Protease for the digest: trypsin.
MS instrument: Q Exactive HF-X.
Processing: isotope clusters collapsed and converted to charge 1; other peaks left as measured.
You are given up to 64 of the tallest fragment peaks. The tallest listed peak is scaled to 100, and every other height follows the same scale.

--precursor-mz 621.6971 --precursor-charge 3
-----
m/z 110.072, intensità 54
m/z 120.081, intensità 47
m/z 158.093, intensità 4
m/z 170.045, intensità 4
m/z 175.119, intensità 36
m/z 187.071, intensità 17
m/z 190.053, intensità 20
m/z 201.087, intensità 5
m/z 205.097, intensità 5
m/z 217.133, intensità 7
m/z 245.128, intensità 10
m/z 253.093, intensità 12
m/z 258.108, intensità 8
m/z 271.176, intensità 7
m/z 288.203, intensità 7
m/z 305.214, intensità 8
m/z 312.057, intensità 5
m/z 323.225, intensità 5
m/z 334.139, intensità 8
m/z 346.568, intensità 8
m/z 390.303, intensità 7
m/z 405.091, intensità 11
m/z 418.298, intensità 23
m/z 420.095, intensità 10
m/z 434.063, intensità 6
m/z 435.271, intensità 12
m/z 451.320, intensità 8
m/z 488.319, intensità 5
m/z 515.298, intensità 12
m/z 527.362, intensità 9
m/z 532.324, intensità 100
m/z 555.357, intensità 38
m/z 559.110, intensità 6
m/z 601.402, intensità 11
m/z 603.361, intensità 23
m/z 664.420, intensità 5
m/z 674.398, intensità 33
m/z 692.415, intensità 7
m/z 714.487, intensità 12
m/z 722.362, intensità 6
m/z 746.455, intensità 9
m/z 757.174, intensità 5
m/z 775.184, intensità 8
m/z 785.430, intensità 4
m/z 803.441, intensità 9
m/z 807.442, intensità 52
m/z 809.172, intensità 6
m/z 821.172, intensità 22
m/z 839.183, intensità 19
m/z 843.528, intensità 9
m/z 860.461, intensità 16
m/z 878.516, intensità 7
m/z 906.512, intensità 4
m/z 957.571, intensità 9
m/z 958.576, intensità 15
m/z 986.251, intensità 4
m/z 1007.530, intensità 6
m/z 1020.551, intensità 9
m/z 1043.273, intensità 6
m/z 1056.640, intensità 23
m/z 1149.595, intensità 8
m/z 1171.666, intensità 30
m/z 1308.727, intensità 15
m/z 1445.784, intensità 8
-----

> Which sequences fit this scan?
- [+304.2071]-IHHDVNELLSLLR (confidence 99%)

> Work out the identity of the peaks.
110.07  imm(H)
158.09  y1-17
175.12  y1
253.09  internal HD
271.18  y2-17
288.20  y2
305.21  cleaved tag
390.30  a1
418.30  b1
488.32  y4
527.36  a2
555.36  b2
601.40  y5
664.42  a3
692.42  b3
714.49  y6
807.44  b4
843.53  y7
878.52  a5
906.51  b5
957.57  y8
1020.55  b6
1056.64  y9
1149.60  b7
1171.67  y10
1308.73  y11
1445.78  y12

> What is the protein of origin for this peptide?
Gamma-tubulin complex component (TUBGCP2, A0A9F2WAP5), residues 6 to 18.

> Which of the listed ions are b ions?
b1, b2, b3, b4, b5, b6 and b7.

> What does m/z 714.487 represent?
The ion y6 gives the peak at m/z 714.487; it corresponds to the last 6 residues (LLSLLR), charge 1+.

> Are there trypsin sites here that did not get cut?
Zero.